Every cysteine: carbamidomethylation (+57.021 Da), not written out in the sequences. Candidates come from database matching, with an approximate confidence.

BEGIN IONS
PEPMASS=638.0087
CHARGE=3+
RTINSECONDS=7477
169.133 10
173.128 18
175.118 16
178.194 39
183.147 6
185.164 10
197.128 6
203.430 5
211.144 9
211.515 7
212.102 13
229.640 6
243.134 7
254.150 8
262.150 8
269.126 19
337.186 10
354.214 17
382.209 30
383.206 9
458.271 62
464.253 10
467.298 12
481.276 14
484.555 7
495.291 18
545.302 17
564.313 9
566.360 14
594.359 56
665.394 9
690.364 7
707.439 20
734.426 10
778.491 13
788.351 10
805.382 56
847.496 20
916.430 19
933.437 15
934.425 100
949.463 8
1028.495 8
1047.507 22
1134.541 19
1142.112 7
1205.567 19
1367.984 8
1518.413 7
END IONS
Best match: LPNGLVIASLEN[Ammonia-loss]YSPVSR (confidence 75%)
Assignments:
175.118	y1
262.150	y2
458.271	y4
229.640	y4²⁺
545.302	y5
805.382	y7
934.425	y8
1047.507	y9
1134.541	y10
1205.567	y11
211.144	b2
382.209	b4
495.291	b5
594.359	b6
707.439	b7
788.351	y7-NH3
847.496	b9-H2O
183.147	a2
354.214	a4
467.298	a5
169.133	int(PV-CO)
197.128	int(PV)
212.102	int(PN)
243.134	int(LE)
269.126	int(PNG)
481.276	int(PNGLV)

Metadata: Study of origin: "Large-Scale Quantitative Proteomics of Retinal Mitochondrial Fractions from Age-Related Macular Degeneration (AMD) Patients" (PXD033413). The origin of the sample is Homo sapiens. Experimental condition: material: retinal pigment epithelium, organelle-enriched fraction; clinical group: early AMD (Minnesota Grading System stage 2). Digestion protease: trypsin. MS used: Orbitrap Fusion Lumos.